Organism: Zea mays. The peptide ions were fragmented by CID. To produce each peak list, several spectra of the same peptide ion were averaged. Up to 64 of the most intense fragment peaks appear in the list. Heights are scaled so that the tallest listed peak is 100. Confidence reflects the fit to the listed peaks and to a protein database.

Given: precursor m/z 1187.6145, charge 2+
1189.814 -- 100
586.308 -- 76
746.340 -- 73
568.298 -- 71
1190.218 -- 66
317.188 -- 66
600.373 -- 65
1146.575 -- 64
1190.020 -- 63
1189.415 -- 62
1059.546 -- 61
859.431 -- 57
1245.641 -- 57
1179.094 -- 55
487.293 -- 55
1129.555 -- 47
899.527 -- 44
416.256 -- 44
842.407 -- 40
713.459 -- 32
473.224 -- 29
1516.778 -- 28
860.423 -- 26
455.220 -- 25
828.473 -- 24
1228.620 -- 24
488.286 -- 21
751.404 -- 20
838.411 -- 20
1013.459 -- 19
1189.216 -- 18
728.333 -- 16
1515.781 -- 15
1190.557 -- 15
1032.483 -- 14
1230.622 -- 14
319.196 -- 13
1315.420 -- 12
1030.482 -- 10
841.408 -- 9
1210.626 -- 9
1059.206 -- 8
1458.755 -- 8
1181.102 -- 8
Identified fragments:
| m/z | ion |
|---|---|
| 317.188 | y3 |
| 416.256 | y4 |
| 455.220 | b5-H2O |
| 473.224 | b5 |
| 487.293 | y5 |
| 568.298 | b6-H2O |
| 586.308 | b6 |
| 600.373 | y6 |
| 713.459 | y7 |
| 728.333 | b7-H2O |
| 746.340 | b7 |
| 828.473 | y8 |
| 841.408 | b8-H2O |
| 842.407 | b8-NH3 |
| 859.431 | b8 |
| 860.423 | b8+i |
| 899.527 | y9 |
| 1013.459 | b10-NH3 |
| 1030.482 | b10 |
| 1059.546 | y10 |
| 1129.555 | b11 |
| 1146.575 | y11 |
| 1179.094 | precursor-NH3^2 |
| 1228.620 | b12 |
| 1245.641 | y12 |
| 1458.755 | y14 |
| 1515.781 | y15 |
| 1516.778 | y15+i |
Ranked matches:
  SAVNTIC(+57.02)LGNVVSC(+57.02)ADILAVAAR | confident, 99%
Modifications: carbamidomethylation on C7 and carbamidomethylation on C14
Chemical formula: C99H172N30O33S2
Intensity explained: 71%
Bond coverage: 16 of 22